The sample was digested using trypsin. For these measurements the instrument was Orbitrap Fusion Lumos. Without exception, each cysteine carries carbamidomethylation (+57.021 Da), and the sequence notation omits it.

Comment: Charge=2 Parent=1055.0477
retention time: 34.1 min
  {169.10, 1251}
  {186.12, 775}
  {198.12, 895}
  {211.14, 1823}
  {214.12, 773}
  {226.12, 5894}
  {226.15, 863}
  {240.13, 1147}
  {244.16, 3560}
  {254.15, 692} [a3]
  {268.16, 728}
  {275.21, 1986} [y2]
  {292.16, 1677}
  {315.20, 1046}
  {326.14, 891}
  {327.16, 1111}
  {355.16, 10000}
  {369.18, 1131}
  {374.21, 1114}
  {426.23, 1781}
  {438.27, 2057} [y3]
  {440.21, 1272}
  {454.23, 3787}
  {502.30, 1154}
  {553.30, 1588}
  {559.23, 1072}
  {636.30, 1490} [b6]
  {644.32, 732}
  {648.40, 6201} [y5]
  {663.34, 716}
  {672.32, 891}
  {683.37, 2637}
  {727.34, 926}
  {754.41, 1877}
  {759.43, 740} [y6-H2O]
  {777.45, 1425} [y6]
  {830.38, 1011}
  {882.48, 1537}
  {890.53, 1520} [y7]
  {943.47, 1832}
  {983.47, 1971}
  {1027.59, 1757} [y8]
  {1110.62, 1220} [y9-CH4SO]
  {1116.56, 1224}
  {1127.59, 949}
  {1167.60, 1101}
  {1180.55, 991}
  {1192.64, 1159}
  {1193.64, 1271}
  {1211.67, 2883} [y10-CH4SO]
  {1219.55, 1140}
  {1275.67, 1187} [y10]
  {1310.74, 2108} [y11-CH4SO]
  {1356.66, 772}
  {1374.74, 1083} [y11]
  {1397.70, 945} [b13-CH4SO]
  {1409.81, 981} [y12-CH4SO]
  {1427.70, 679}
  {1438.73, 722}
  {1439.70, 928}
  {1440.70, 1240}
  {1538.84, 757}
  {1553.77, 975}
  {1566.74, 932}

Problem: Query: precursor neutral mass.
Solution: 2108.081 Da, found by subtracting 1.00728 from the m/z and multiplying the difference by 2.

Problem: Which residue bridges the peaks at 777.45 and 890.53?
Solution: The residue matching the gap of 113.08 is leucine or isoleucine (L/I), residue mass 113.08.

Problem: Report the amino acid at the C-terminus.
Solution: The residue is lysine (K).

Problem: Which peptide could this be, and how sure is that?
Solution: (-17.03)-QAVPQEVVTM(+15.99)HIEPLYKK
Confidence in the match: secure

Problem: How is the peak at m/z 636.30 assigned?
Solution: At m/z 636.30: b6, corresponding to the first 6 residues (QAVPQE), charge 1+.

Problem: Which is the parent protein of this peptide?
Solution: PAS/PAC sensor protein (Fjoh_2525, A5FGW8), residues 123 to 140.

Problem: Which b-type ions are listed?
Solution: b6.

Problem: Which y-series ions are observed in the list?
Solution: y2, y3, y5, y6, y7, y8, y10 and y11.